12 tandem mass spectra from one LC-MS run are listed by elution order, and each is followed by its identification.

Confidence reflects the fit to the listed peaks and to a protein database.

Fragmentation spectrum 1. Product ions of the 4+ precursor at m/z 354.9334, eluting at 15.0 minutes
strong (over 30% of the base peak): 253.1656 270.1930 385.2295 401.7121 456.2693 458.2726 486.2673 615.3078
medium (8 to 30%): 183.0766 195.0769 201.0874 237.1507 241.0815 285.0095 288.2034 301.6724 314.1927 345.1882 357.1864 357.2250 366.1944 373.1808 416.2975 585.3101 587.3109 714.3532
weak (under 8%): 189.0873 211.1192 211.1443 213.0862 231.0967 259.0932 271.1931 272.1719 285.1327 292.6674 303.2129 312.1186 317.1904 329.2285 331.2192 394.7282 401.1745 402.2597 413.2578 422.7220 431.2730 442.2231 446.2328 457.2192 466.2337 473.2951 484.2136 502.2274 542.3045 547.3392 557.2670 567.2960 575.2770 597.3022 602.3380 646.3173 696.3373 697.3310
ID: LRSEEAEEAARR
Confidence: 90%
Mods: none | Mass error: -5.1 ppm | Neutral mass: 1415.704 Da
Peaks accounted for: 183.0766: internal-EA-H2O | 201.0874: internal-EA | 231.0967: internal-EE-CO | 237.1507: y4(2+) | 241.0815: internal-EE-H2O | 253.1656: b2-NH3 | 259.0932: internal-EE | 270.1930: b2 | 292.6674: y5-H2O(2+) | 301.6724: y5(2+) | 314.1927: y2-NH3 | 329.2285: a3 | 331.2192: y2 | 357.1864: y6-H2O(2+) | 357.2250: b3 | 366.1944: y6(2+) | 373.1808: internal-RSE | 385.2295: y3-NH3 | 401.7121: y7(2+) | 402.2597: y3 | 456.2693: y4-NH3 | 458.2726: a4 | 466.2337: y8(2+) | 473.2951: y4 | 486.2673: b4 | 502.2274: internal-RSEE | 585.3101: y5-NH3 | 597.3022: b5-H2O | 602.3380: y5 | 615.3078: b5 | 714.3532: y6-NH3

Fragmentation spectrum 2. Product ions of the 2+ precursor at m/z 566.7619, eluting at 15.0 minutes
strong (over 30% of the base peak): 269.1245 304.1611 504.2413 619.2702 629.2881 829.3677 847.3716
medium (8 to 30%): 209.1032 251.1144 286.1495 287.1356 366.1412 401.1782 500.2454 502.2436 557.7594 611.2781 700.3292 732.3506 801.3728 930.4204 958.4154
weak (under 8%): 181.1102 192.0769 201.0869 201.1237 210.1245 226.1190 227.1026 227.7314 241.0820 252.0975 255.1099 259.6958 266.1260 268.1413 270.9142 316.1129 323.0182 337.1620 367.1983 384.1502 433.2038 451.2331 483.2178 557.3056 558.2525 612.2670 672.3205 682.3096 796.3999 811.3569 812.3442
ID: ERDIDAEER
Confidence: 90%
Mods: none | Mass error: -5.6 ppm | Neutral mass: 1131.509 Da
Peaks accounted for: 201.0869: internal-AE | 268.1413: b2-H2O | 269.1245: b2-NH3 | 286.1495: b2 | 287.1356: y2-NH3 | 304.1611: y2 | 316.1129: internal-DAE | 384.1502: b3-NH3 | 401.1782: b3 | 433.2038: y3 | 500.2454: internal-RDID | 502.2436: y8(2+) | 504.2413: y4 | 557.7594: prec-H2O(2+) | 558.2525: prec-NH3(2+) | 611.2781: b5-H2O | 612.2670: b5-NH3 | 619.2702: y5 | 629.2881: b5 | 682.3096: b6-H2O | 700.3292: b6 | 732.3506: y6 | 801.3728: a7 | 811.3569: b7-H2O | 812.3442: b7-NH3 | 829.3677: b7 | 847.3716: y7 | 930.4204: a8 | 958.4154: b8

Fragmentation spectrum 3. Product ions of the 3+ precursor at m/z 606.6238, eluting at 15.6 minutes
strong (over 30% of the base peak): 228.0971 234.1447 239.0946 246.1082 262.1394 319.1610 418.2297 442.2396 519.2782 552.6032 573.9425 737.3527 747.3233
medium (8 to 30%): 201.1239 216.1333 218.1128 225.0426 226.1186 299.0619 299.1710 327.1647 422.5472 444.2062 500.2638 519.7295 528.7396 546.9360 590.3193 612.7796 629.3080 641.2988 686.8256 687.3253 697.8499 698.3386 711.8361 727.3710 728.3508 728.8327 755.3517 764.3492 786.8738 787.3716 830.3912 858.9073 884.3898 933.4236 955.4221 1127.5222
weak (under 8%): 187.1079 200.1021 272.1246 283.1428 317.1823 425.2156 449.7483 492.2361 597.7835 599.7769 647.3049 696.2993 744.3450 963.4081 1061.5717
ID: TGSVTDTSRADHATVGDK
Confidence: 99%
Mods: none | Mass error: -3.1 ppm | Neutral mass: 1816.850 Da
Peaks accounted for: 187.1079: internal-SV | 201.1239: internal-VT | 218.1128: a3 | 228.0971: b3-H2O | 246.1082: b3 | 262.1394: y2 | 272.1246: internal-VGD | 319.1610: y3 | 327.1647: b4-H2O | 418.2297: y4 | 444.2062: b9-H2O(2+) | 519.2782: y5 | 590.3193: y6 | 629.3080: y12(2+) | 641.2988: b13-H2O(2+) | 686.8256: y13(2+) | 727.3710: y7 | 728.3508: y14-H2O(2+) | 728.8327: y14-NH3(2+) | 737.3527: y14(2+) | 786.8738: y15(2+) | 787.3716: y15(2+) isotope | 830.3912: y16(2+) | 858.9073: y17(2+)

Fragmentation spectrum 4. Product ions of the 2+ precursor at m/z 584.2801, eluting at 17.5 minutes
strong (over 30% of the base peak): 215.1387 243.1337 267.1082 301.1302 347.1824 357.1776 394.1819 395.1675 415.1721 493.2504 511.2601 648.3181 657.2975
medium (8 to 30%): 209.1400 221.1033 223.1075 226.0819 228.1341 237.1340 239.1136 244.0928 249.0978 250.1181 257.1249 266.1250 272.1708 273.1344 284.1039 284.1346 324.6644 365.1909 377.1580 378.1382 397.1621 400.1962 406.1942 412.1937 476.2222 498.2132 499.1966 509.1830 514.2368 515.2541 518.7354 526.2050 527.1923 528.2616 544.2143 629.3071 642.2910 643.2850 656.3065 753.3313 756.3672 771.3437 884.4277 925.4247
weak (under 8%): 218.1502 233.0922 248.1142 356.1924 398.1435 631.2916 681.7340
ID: IENYHVQQH
Confidence: 99%
Mods: none | Mass error: -1.0 ppm | Neutral mass: 1166.546 Da
Peaks accounted for: 209.1400: internal-HV-CO | 215.1387: a2 | 226.0819: internal-EN-H2O | 228.1341: internal-VQ | 237.1340: internal-HV | 243.1337: b2 | 244.0928: internal-EN | 257.1249: internal-QQ | 266.1250: y2-H2O | 267.1082: y2-NH3 | 273.1344: internal-YH-CO | 284.1346: y2 | 301.1302: internal-YH | 324.6644: y5(2+) | 356.1924: internal-VQQ | 357.1776: b3 | 365.1909: internal-HVQ | 394.1819: y3-H2O | 395.1675: y3-NH3 | 400.1962: internal-YHV | 406.1942: y6(2+) | 412.1937: y3 | 415.1721: internal-NYH | 493.2504: y4-H2O | 511.2601: y4 | 514.2368: internal-NYHV | 518.7354: y8-H2O(2+) | 544.2143: internal-ENYH | 629.3071: a5 | 631.2916: y5-NH3 | 648.3181: y5 | 657.2975: b5 | 756.3672: b6 | 884.4277: b7 | 925.4247: y7

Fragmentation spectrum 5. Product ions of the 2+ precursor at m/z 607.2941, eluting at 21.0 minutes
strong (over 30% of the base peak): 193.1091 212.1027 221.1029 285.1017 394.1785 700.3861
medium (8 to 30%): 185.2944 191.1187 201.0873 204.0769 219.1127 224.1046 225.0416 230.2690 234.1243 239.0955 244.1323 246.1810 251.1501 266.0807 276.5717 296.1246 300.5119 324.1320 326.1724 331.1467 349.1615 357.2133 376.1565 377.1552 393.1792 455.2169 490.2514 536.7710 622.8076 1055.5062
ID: M[Oxidation]HQTPIDEVK
Confidence: 90%
Mods: oxidation on M1 | Mass error: -5.9 ppm | Neutral mass: 1212.574 Da
Peaks accounted for: 221.1029: b2-CH4SO | 246.1810: y2 | 285.1017: b2 | 326.1724: internal-PID | 349.1615: b3-CH4SO | 357.2133: y3-H2O | 455.2169: internal-PIDE | 490.2514: y4 | 700.3861: y6

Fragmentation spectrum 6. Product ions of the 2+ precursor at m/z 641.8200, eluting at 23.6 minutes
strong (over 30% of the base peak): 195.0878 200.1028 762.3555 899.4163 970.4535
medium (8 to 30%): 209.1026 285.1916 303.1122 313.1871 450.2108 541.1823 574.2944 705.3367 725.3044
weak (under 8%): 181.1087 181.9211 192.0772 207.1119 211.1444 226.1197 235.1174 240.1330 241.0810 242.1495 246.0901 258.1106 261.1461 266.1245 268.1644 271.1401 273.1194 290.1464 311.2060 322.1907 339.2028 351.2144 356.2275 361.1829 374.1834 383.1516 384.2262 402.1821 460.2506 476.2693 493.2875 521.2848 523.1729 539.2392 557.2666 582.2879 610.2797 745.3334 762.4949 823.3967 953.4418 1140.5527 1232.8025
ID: AAGIAHGMNVADR
Confidence: 99%
Mods: none | Mass error: +0.5 ppm | Neutral mass: 1281.625 Da
Peaks accounted for: 181.1087: internal-AH-CO | 195.0878: internal-HG | 200.1028: b3 | 209.1026: internal-AH | 242.1495: internal-AGI | 246.0901: internal-MN | 261.1461: b6(2+) | 266.1245: internal-AHG | 273.1194: y2-NH3 | 285.1916: a4 | 290.1464: y2 | 303.1122: internal-GMN | 313.1871: b4 | 356.2275: a5 | 361.1829: y3 | 384.2262: b5 | 402.1821: internal-GMNV | 450.2108: y8(2+) | 460.2506: y4 | 493.2875: a6 | 521.2848: b6 | 557.2666: y5-NH3 | 574.2944: y5 | 705.3367: y6 | 745.3334: y7-NH3 | 762.3555: y7 | 823.3967: b9 | 899.4163: y8 | 970.4535: y9 | 1140.5527: y11

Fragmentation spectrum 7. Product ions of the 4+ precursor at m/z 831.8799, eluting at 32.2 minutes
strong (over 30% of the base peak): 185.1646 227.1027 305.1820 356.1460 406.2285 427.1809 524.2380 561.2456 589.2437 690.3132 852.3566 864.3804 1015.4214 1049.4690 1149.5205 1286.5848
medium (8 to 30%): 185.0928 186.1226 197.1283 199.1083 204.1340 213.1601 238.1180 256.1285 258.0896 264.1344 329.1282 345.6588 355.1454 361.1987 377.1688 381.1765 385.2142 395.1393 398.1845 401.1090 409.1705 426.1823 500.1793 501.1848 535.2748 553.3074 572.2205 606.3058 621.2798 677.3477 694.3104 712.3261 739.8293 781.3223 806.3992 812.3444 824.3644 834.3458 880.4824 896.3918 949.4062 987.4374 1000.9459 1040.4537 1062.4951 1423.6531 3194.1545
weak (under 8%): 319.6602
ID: IVPEEAPPC[Carbamidomethyl]AYPSANSSMHHSQQEAAETTGK
Confidence: 90%
Mods: carbamidomethylation on C9 | Mass error: +2.5 ppm | Neutral mass: 3323.490 Da
Peaks accounted for: 185.1646: a2 | 186.1226: y2-H2O | 204.1340: y2 | 213.1601: b2 | 238.1180: internal-PSA-H2O | 256.1285: internal-PSA | 305.1820: y3 | 329.1282: internal-PC[Carbamidomethyl]A | 355.1454: internal-PPC[Carbamidomethyl] | 356.1460: internal-PEE | 395.1393: internal-C[Carbamidomethyl]AY | 406.2285: y4 | 426.1823: internal-APPC[Carbamidomethyl] | 427.1809: internal-PEEA | 524.2380: internal-PEEAP | 535.2748: y5 | 589.2437: internal-PPC[Carbamidomethyl]AY | 606.3058: y6 | 677.3477: y7 | 712.3261: y13(2+) | 806.3992: y8 | 1000.9459: y19(2+) | 1040.4537: y20-H2O(2+) | 1049.4690: y20(2+) | 1062.4951: y10 | 1149.5205: y11 | 1286.5848: y12 | 1423.6531: y13

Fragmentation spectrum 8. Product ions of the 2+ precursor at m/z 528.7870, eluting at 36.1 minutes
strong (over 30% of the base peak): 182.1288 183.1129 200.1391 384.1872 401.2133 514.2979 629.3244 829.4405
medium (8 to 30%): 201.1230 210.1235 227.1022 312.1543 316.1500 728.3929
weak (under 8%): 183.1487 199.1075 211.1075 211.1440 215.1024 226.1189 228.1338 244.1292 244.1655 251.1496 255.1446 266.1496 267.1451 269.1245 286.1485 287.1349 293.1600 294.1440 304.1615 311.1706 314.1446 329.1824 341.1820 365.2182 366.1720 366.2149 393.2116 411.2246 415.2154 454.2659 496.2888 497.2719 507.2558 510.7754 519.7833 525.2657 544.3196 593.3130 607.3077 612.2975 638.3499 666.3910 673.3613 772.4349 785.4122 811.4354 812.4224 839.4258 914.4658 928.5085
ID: QVTVDLPER
Confidence: 99%
Mods: none | Mass error: -1.6 ppm | Neutral mass: 1055.559 Da
Peaks accounted for: 183.1129: internal-VT-H2O | 183.1487: internal-LP-CO | 199.1075: internal-PE-CO | 200.1391: a2 | 201.1230: internal-VT | 210.1235: b2-H2O | 211.1075: b2-NH3 | 211.1440: internal-LP | 215.1024: internal-VD | 227.1022: internal-PE | 228.1338: b2 | 286.1485: y2-H2O | 287.1349: y2-NH3 | 304.1615: y2 | 311.1706: b3-H2O | 312.1543: b3-NH3 | 316.1500: internal-TVD | 329.1824: b3 | 384.1872: y3-NH3 | 401.2133: y3 | 411.2246: b4-NH3 | 415.2154: internal-VTVD | 496.2888: y4-H2O | 497.2719: y4-NH3 | 514.2979: y4 | 519.7833: prec-H2O(2+) | 525.2657: b5-H2O | 612.2975: y5-NH3 | 629.3244: y5 | 638.3499: b6-H2O | 728.3929: y6 | 811.4354: y7-H2O | 829.4405: y7 | 928.5085: y8

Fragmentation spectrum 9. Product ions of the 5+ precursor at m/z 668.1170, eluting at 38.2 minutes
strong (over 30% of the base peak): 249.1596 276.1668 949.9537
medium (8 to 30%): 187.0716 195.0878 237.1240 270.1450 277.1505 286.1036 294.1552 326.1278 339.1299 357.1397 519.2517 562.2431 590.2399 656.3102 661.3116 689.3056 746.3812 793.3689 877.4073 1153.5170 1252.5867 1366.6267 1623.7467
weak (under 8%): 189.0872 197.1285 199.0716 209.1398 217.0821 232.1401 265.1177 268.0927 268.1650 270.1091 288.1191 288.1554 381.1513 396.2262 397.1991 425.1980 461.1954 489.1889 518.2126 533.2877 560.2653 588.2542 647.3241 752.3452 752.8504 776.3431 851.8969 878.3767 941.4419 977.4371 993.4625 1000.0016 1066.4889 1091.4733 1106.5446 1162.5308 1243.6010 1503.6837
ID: YLADTSVTYMGHVPVAQHNVSC[Carbamidomethyl]IHHGADTR
Confidence: 90%
Mods: carbamidomethylation on C22 | Mass error: -2.3 ppm | Neutral mass: 3335.549 Da
Peaks accounted for: 187.0716: internal-AD | 189.0872: internal-TS | 195.0878: internal-GH | 197.1285: internal-VP | 199.0716: internal-DT-H2O | 217.0821: internal-DT | 237.1240: internal-TY-CO | 249.1596: a2 | 265.1177: internal-TY | 268.1650: internal-PVA | 270.1091: internal-ADT-H2O | 270.1450: internal-TSV-H2O | 276.1668: y2 | 288.1191: internal-ADT | 288.1554: internal-TSV | 294.1552: internal-GHV | 326.1278: internal-MGH | 381.1513: internal-HGAD | 396.2262: internal-PVAQ | 425.1980: internal-MGHV | 489.1889: internal-YMGH | 519.2517: y5 | 647.3241: internal-PVAQHN | 656.3102: y6 | 752.3452: y13(2+) | 752.8504: y13(2+) isotope | 776.3431: y7-NH3 | 793.3689: y7 | 851.8969: y15(2+) | 941.4419: y17-NH3(2+) | 949.9537: y17(2+) | 1066.4889: y9 | 1153.5170: y10 | 1252.5867: y11 | 1366.6267: y12 | 1503.6837: y13

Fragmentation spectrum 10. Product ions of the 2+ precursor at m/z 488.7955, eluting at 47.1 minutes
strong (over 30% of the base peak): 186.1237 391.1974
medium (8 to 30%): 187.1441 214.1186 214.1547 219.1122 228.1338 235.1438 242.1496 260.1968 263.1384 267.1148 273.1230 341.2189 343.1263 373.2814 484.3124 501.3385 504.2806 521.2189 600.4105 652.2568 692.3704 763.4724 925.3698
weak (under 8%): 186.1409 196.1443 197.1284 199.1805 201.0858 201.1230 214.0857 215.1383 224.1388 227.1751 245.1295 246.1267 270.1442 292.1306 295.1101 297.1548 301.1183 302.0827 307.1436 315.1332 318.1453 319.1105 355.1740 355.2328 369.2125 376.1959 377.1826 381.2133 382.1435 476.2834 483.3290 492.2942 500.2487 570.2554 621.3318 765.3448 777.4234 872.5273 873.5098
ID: NVYVQILK
Confidence: 99%
Mods: none | Mass error: +1.2 ppm | Neutral mass: 975.576 Da
Peaks accounted for: 186.1237: a2 | 214.1186: b2 | 260.1968: y2 | 341.2189: internal-VQI | 355.2328: internal-QIL | 373.2814: y3 | 377.1826: b3 | 391.1974: internal-YVQ | 483.3290: y4-H2O | 484.3124: y4-NH3 | 501.3385: y4 | 504.2806: internal-YVQI | 600.4105: y5 | 763.4724: y6

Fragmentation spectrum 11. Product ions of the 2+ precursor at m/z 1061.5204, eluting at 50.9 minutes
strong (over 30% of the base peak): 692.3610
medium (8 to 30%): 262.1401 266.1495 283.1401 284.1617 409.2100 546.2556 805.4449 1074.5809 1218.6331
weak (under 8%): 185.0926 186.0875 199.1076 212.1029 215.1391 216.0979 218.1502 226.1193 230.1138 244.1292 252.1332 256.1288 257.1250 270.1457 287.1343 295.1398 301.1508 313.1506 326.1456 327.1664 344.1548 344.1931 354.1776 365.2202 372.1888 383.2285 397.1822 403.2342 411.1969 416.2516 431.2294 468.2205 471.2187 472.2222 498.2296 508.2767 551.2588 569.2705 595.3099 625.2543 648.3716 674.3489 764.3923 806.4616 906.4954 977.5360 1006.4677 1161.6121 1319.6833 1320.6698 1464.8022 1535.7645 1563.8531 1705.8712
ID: AATGAGGTSETGSPATLPSVFDK
Confidence: 99%
Mods: none | Mass error: +1.7 ppm | Neutral mass: 2121.026 Da
Peaks accounted for: 185.0926: internal-SP | 186.0875: internal-GAG | 212.1029: internal-ATG-H2O | 215.1391: internal-TL | 216.0979: internal-GGT | 226.1193: b3-H2O | 230.1138: internal-ATG | 244.1292: b3 | 252.1332: internal-PAT-H2O | 256.1288: internal-SPA | 262.1401: y2 | 266.1495: internal-PSV-H2O | 270.1457: internal-PAT | 283.1401: b4-H2O | 284.1617: internal-PSV | 287.1343: internal-TGAG | 301.1508: b4 | 313.1506: internal-GSPA | 344.1931: a5 | 354.1776: b5-H2O | 372.1888: b5 | 383.2285: internal-PATL | 409.2100: y3 | 411.1969: b6-H2O | 431.2294: internal-PSVF | 468.2205: b7-H2O | 508.2767: y4 | 546.2556: internal-PSVFD | 569.2705: b8-H2O | 595.3099: y5 | 674.3489: y6-H2O | 692.3610: y6 | 805.4449: y7 | 906.4954: y8 | 977.5360: y9 | 1074.5809: y10 | 1161.6121: y11 | 1218.6331: y12 | 1319.6833: y13 | 1535.7645: y15

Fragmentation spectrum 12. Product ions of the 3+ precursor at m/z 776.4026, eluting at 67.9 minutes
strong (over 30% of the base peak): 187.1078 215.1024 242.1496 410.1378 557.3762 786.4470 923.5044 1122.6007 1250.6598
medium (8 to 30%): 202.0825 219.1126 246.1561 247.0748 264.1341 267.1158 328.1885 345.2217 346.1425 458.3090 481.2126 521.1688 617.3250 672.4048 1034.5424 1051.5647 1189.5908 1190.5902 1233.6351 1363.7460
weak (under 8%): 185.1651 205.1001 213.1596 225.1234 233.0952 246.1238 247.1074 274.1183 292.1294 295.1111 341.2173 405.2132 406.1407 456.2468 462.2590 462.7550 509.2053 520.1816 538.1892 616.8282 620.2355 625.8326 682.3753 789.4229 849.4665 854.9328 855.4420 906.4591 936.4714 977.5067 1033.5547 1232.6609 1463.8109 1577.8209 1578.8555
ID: DVLQYMDVIQAQHNDVLVAR
Confidence: 99%
Mods: none | Mass error: +5.2 ppm | Neutral mass: 2326.186 Da
Peaks accounted for: 185.1651: internal-VL-CO | 187.1078: a2 | 213.1596: internal-VL | 215.1024: b2 | 242.1496: internal-LQ | 246.1561: y2 | 247.0748: internal-MD | 264.1341: internal-QY-CO | 267.1158: internal-YM-CO | 292.1294: internal-QY | 295.1111: internal-YM | 328.1885: b3 | 341.2173: internal-VLQ | 345.2217: y3 | 346.1425: internal-MDV | 405.2132: internal-LQY | 410.1378: internal-YMD | 456.2468: b4 | 458.3090: y4 | 462.2590: y8(2+) | 509.2053: internal-YMDV | 557.3762: y5 | 616.8282: y11-H2O(2+) | 617.3250: y11-NH3(2+) | 625.8326: y11(2+) | 672.4048: y6 | 682.3753: y12(2+) | 786.4470: y7 | 789.4229: y14(2+) | 923.5044: y8 | 936.4714: y16(2+) | 1033.5547: y9-H2O | 1034.5424: y9-NH3 | 1051.5647: y9 | 1122.6007: y10 | 1233.6351: y11-NH3 | 1250.6598: y11 | 1363.7460: y12

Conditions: The biological material was derived from Leishmania mexicana MHOM/GT/2001/U1103. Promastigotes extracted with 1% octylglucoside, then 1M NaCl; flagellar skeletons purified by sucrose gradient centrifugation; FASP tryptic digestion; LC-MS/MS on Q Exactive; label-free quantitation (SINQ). Experimental condition: strain: MHOM/GT/2001/U1103 Cas9 T7; material: flagellar skeletons (axonemes) of promastigotes; genotype: parental (Cas9 T7); extract: detergent- and salt-insoluble flagellar skeleton fraction. Enzyme: trypsin. The measurements used Q Exactive as the mass spectrometer and HCD for fragmentation.